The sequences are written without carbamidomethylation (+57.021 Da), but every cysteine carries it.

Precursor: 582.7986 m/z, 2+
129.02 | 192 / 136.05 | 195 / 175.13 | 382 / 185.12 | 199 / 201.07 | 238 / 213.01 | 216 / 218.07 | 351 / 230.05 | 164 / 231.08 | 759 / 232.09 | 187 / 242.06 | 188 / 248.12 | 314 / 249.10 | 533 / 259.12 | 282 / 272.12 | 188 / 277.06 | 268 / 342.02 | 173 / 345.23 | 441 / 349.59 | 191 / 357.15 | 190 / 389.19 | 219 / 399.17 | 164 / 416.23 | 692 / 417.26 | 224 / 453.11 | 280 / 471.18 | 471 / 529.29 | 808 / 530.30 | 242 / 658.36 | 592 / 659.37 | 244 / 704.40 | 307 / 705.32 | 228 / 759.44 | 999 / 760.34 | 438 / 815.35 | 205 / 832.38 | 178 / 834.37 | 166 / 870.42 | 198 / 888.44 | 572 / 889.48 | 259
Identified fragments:
ion	m/z
y1	175.13
a2	249.10
b2-H2O	259.12
b2	277.06
y3	345.23
y4-NH3	399.17
y4	416.23
y4 iso1	417.26
y5	529.29
y5 iso1	530.30
y6	658.36
y6 iso1	659.37
y7	759.44
y7 iso1	760.34
y8-H2O	870.42
y8	888.44
y8 iso1	889.48
ID: EFETEIAGIR 0.99
PTMs: none; Error: +0.3 ppm; Backbone bonds with an ion: 7 of 9; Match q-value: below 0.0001; Protein match: 5-oxoprolinase (ATP-hydrolyzing) (Tery_1019, Q117C9); Residues: 338-347; Taxon: Trichodesmium erythraeum; Measured neutral mass: 1163.583 Da; Residues whose order the peaks leave open: E1-F2, G8-I9

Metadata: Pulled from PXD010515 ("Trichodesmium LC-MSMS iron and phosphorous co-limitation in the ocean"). Organism(s): Trichodesmium erythraeum IMS101. Conditions of this sample: strain: IMS101. The peptides come from proteins digested with trypsin. The measurements were made on Orbitrap Fusion. Low-resolution MS/MS; allow 0.5 m/z on fragment masses.